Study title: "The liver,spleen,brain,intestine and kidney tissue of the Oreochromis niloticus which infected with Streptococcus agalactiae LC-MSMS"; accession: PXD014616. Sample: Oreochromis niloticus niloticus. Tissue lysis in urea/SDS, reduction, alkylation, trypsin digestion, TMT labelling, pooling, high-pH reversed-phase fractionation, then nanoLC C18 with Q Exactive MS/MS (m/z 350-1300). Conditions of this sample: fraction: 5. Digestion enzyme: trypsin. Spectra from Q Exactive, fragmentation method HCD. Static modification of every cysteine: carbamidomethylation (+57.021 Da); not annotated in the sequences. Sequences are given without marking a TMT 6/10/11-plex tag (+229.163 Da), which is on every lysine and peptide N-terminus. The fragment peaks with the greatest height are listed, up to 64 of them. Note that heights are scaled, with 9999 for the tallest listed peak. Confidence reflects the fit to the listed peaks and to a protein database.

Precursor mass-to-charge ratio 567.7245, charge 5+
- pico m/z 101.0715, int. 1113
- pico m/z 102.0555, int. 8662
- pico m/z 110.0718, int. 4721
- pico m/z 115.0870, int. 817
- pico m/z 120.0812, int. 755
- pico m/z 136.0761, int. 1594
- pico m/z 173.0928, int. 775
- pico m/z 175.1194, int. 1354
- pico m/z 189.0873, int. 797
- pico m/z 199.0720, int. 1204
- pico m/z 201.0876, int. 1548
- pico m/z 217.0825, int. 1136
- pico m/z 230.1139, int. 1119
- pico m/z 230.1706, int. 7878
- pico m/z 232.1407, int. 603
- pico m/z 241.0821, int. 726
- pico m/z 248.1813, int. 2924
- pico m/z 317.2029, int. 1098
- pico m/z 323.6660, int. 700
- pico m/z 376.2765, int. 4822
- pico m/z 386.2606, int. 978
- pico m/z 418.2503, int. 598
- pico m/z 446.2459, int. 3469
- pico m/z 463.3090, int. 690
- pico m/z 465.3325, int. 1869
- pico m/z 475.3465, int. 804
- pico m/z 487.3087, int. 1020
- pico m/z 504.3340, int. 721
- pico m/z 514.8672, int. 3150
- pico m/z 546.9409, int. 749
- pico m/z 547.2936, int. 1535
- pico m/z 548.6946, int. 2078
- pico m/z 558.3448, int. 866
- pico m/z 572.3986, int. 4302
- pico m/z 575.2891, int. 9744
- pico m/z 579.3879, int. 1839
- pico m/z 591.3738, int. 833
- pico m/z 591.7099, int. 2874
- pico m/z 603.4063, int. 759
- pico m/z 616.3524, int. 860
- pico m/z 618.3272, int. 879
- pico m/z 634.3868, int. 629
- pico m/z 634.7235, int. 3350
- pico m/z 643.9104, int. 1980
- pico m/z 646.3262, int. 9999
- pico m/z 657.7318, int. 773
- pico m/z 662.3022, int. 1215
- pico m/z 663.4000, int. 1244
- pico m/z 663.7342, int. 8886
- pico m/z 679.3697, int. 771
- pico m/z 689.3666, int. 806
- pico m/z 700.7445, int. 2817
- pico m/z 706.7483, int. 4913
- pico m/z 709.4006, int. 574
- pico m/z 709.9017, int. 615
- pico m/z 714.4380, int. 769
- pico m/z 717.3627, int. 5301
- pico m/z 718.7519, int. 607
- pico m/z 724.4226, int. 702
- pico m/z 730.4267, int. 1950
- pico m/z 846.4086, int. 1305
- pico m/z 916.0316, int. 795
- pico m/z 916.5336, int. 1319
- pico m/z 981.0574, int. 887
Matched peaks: 376.28: y1+; 475.35: y2+; 572.40: y3+; 465.33: y4++; 514.87: y5++; 579.39: y6++; 643.91: y7++; 548.69: y8+++; 591.71: y9+++; 634.72: y10+++; 663.73: y11+++; 706.75: y12+++; 730.43: y13+++; 317.20: b1+; 446.25: b2+; 575.29: b3+; 646.33: b4+; 717.36: b5+; 846.41: b6+; 418.25: a2+; 547.29: a3+; 618.33: a4+; 689.37: a5+; 709.40: parent++++; 173.09: EA-CO internal; 189.09: ES-CO internal; 199.07: ES-H2O internal; 201.09: EA internal; 217.08: ES internal; 487.31: EK internal; 616.35: EEK internal; 102.06: imm(E); 230.17: whole tag
Proposed peptides:
- SEEAAESEEKEEVKPVK	99%
Modifications: only the fixed ones; Calculated monoisotopic mass: 2833.5732 Da; Error: +4.5 ppm; Cleavages seen: 16 of 16; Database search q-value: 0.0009; Protein: Calcium-transporting ATPase (LOC100696627, I3IVJ2); Location: 329-345; Protein's organism: Oreochromis niloticus; Stretches of unproven order: none